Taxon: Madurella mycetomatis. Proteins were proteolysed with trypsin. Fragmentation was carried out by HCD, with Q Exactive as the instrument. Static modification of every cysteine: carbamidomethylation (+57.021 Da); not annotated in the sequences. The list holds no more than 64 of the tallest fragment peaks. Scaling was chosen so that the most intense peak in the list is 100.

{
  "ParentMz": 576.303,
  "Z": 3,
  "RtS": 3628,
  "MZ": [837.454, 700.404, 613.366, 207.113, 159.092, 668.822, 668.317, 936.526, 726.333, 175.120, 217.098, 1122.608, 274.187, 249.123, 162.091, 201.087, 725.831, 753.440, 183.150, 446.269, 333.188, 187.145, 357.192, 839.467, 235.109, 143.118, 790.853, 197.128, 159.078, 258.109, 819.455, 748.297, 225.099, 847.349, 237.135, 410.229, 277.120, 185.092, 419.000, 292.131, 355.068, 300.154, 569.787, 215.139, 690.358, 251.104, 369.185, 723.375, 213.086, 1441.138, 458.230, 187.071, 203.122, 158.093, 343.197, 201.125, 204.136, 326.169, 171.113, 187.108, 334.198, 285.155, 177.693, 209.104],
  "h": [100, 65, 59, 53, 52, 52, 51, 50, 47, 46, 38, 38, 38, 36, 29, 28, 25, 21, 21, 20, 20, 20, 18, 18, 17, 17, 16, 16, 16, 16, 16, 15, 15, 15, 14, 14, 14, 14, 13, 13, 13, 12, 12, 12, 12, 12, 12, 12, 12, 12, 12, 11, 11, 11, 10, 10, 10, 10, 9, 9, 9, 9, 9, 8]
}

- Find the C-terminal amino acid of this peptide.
  It is arginine (R).

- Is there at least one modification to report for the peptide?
  No modifications to list.

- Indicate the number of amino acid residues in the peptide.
  Its length is 15 residues.

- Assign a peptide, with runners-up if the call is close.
  FSAEGLWVHSPLEVR
Estimated confidence: confident, 99%

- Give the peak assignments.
  - internal GL-CO, 143.118
- y(1)-NH3, 158.093
- internal SA, 159.078
- W immonium, 159.092
- internal GL, 171.113
- y(1), 175.120
- internal SP, 185.092
- internal EG, 187.071
- internal AE, 201.087
- a(2), 207.113
- b(2)-H2O, 217.098
- internal HS, 225.099
- b(2), 235.109
- internal VH, 237.135
- internal AEG, 258.109
- y(2), 274.187
- internal EGL, 300.154
- internal GLW, 357.192
- y(7)-H2O++, 410.229
- y(5), 613.366
- y(6), 700.404
- y(7)-H2O, 819.455
- y(7), 837.454
- y(8), 936.526
- y(9), 1122.608

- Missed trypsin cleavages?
  None present.